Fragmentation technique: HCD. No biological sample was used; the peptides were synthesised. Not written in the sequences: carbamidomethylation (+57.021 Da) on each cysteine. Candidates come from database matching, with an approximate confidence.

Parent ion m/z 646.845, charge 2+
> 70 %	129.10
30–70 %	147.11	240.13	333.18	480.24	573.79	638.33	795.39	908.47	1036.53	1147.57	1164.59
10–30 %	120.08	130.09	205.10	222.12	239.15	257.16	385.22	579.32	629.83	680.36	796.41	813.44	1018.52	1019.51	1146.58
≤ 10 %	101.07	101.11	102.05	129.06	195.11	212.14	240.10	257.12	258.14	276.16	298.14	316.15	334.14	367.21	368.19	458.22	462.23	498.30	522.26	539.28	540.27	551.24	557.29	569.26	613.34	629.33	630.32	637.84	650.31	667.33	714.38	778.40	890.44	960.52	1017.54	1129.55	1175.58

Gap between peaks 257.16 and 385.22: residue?
Subtraction gives 128.06, which matches the residue mass of glutamine (Q) (128.06).

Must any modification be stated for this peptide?
No.

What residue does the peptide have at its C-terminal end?
Lysine, i.e. K.

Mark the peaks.
y1-H2O 129.10 | y4 480.24 | y9 1036.53 | y7 795.39 | y3 333.18 | y8 908.47 | precursor-NH3^2 638.33 | b2-NH3 240.13 | y1 147.11 | b10^2 573.79 | y10-NH3 1147.57 | y10 1164.59 | y6 680.36 | y9-NH3 1019.51 | b2-H2O 239.15 | b7 813.44 | b10 1146.58 | y5 579.32 | y1-NH3 130.09 | b2 257.16 | FG internal 205.10 | y9-H2O 1018.52 | immonium F 120.08 | b3 385.22 | b9 1017.54 | y2 276.16 | b3-NH3 368.19 | y2-H2O 258.14 | precursor-H2O^2 637.84 | b8 960.52 | immonium Q 101.07 | b4 498.30 | b10-NH3 1129.55 | QQ internal 257.12 | immonium E 102.05 | b3-H2O 367.21 | FGE internal 334.14 | a1 101.11 | b6 714.38 | y4-H2O 462.23 | y3-NH3 316.15

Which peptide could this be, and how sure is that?
  KQQIDTVFGEK, secure, 99%

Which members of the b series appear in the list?
b2, b3, b4, b6, b7, b8, b9 and b10.

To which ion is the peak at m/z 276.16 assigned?
m/z 276.16: y2, the last 2 residues (EK), charge 1+.

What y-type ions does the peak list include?
y1, y2, y3, y4, y5, y6, y7, y8, y9 and y10.